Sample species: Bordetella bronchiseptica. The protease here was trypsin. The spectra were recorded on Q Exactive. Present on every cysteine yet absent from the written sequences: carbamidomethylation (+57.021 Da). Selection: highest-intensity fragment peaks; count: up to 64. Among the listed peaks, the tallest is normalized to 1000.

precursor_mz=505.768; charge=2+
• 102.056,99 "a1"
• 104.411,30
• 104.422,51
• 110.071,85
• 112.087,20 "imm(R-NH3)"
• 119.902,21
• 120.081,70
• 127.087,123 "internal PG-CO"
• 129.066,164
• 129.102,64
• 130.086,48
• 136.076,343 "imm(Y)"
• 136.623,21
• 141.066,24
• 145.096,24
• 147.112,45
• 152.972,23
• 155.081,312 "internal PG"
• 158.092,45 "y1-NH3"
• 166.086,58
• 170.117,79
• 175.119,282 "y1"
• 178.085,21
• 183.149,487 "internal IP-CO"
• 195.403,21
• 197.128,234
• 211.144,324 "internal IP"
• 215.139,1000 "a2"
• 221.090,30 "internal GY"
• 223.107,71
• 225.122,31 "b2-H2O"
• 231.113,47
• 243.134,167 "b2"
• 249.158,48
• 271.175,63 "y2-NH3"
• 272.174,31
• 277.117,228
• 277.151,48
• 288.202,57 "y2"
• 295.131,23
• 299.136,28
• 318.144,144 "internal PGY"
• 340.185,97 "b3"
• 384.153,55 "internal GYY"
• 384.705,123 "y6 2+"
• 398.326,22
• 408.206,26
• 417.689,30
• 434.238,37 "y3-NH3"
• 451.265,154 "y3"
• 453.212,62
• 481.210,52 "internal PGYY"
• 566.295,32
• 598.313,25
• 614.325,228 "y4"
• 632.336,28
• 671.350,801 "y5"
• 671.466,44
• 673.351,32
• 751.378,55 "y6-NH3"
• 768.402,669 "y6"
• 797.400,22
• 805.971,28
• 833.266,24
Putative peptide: EIPGYYLR [0.99]
Elemental formula: C48H71N11O13
Calculated mass: 1009.5233 Da
Matched intensity: 75%
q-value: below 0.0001
Organism: Bordetella bronchiseptica
Precursor neutral mass: 1009.521 Da